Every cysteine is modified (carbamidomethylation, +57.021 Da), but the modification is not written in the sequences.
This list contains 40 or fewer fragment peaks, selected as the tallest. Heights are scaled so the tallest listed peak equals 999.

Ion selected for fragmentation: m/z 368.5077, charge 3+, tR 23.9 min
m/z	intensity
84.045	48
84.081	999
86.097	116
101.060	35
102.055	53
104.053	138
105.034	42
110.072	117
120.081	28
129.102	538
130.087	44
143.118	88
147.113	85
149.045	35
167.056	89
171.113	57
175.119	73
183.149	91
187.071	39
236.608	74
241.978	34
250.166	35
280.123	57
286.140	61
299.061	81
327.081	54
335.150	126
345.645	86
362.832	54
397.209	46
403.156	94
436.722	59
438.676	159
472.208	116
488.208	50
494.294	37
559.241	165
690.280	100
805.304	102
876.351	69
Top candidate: KVADMSHCR - 0.99
Mods: only the fixed ones; Molecular formula: C43H74N16O14S2; Calculated mass: 1102.5012 Da; Explained intensity: 61%; Protein match: ATP-dependent RNA helicase me31b (me31B, P23128); Protein's organism: Drosophila melanogaster; Measured neutral mass: 1102.501 Da; Stretches of unproven order: none
Fragment matches: y1+ +R 175.119, y2+ +C 335.150, y3+ +H 472.208, y3++ 236.608, y4+ +S 559.241, y4++ 280.123, y5+ +M 690.280, y5++ 345.645, y6+ +D 805.304, y6++ 403.156, y7+ +A 876.351, y7++ 438.676, y8++ +V 488.208, b4-NH3+ 397.209, parent-NH3+++ 362.832, internal VAD 286.140, imm(K-NH3) 84.081, imm(M) 104.053, imm(H) 110.072

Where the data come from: Biological source: Drosophila melanogaster. Whole flies lysed, anti-GFP immunoprecipitation (uMACS), methanol/ammonium acetate precipitation, reduction-alkylation, trypsin digestion; nanoLC C18 reversed-phase, Q Exactive Plus, positive mode DDA, HCD; spectral counting. Enzyme used for proteolysis: trypsin.